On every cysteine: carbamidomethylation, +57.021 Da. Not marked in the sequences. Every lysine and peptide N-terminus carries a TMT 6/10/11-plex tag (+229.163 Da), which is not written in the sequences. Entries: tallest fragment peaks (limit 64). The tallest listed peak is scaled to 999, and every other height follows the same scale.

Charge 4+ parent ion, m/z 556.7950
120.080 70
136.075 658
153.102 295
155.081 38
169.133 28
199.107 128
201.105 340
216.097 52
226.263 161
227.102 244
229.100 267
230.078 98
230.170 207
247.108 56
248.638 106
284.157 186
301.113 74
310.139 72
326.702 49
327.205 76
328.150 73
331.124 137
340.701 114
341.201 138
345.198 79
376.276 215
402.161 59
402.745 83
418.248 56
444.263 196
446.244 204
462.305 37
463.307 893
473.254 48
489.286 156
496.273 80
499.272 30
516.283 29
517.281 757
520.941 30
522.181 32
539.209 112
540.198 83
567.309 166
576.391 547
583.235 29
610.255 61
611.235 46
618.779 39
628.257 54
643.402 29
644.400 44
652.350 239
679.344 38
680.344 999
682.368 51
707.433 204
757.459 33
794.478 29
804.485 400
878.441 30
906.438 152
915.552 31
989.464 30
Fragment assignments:
m/z 376.276: y1 +K
m/z 463.307: y2 +S
m/z 576.391: y3 +I
m/z 707.433: y4 +M
m/z 804.485: y5 +P
m/z 402.745: y5^2+
m/z 345.198: b1 +D
m/z 446.244: b2 +T
m/z 517.281: b3 +A
m/z 680.344: b4 +Y
m/z 906.438: b6 +PE
m/z 499.272: b3-H2O
m/z 418.248: a2
m/z 489.286: a3
m/z 652.350: a4
m/z 878.441: a6
m/z 199.107: internal-PE-CO
m/z 201.105: internal-PM-CO
m/z 216.097: internal-TN
m/z 227.102: internal-PE
m/z 229.100: internal-PM
m/z 230.078: internal-ND
m/z 301.113: internal-NDA
m/z 310.139: internal-PET-H2O
m/z 328.150: internal-PET
m/z 331.124: internal-TND
m/z 402.161: internal-TNDA
m/z 628.257: internal-PETNDA
m/z 136.075: Imm-Y
m/z 230.170: cleaved tag
Best match: DTAYPETNDAIPMISK (prob. 99%)
Explained intensity: 74% | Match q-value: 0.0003 | Source protein: Structural maintenance of chromosomes protein 3 (SMC3, Q9UQE7) | Location: 597-612 | Organism: Homo sapiens | Neutral mass: 2223.151 Da

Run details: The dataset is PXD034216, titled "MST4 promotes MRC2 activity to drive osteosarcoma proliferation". The specimen is from Homo sapiens. Sample conditions: strain: SaOS-2; material: osteosarcoma cells; tmt mix: MST4 overexpression and empty vector control, three replicates each. Proteins were digested with trypsin. Mass spectrometer Orbitrap Fusion, fragmentation HCD.